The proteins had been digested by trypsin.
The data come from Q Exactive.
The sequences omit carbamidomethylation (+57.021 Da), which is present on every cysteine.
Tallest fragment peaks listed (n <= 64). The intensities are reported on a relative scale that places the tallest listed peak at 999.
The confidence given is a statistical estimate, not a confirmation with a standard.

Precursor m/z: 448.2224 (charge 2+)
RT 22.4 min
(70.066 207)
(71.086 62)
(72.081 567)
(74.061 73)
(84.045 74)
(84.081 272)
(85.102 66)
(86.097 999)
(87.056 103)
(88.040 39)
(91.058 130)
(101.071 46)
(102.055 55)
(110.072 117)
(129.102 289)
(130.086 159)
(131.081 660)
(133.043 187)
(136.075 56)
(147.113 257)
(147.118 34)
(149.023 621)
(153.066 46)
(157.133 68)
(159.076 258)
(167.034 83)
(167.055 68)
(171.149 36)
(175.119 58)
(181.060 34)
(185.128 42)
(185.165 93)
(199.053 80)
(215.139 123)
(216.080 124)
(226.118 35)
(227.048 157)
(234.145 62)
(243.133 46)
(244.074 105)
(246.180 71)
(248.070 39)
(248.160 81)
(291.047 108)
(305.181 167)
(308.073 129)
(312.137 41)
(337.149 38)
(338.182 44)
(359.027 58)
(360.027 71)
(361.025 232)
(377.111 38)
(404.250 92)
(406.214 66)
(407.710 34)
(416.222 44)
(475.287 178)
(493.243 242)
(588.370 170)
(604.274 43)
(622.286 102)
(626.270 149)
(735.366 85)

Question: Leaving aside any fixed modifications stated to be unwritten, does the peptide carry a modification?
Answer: Yes (oxidation on M2).

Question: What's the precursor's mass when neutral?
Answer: Evaluating 2 × (m/z − 1.00728) gives 894.430 Da.

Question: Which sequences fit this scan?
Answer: CM[+15.9949]IAVGTK
P(correct): 0.99
Runners-up: n/a

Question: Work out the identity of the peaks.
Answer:
ion	m/z
y1	147.11
y2	248.16
y3	305.18
y4	404.25
y5	475.29
y6	588.37
b2	308.07
y1-H2O	129.10
y1-NH3	130.09
b2-CH4SO	244.07
a1	133.04
precursor-CH4SO^2+	416.22
imm V	72.08
imm T	74.06
imm K-NH3	84.08
imm L/I	86.10
Probably mixed in: SALESCVK/2 at m/z 447.22, with b2 159.08, y2 246.18, y3 406.21, y4 493.24, y5 622.29, y6 735.37